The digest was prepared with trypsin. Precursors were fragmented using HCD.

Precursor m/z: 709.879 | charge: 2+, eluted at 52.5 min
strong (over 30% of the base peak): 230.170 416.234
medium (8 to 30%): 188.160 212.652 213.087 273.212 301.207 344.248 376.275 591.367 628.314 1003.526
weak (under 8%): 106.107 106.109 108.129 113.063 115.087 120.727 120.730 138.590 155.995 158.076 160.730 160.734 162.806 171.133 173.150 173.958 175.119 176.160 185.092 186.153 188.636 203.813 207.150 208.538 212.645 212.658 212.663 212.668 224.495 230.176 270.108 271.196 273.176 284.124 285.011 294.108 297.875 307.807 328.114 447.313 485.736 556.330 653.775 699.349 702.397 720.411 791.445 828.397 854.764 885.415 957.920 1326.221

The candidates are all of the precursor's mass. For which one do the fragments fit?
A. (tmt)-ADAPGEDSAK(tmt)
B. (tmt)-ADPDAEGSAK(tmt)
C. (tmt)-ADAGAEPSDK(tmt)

The answer is B.

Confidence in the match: very strong
Fragment assignments:
230.170  whole tag
416.234  b2+
301.207  b1+
628.314  b4+
273.212  a1+
376.275  y1+
1003.526  y8+
591.367  y4+
447.313  y2+
791.445  y6+
284.124  int. PDA
328.114  int. DPD
828.397  b6+
699.349  b5+
720.411  y5+
702.397  y5-H2O+
885.415  b7+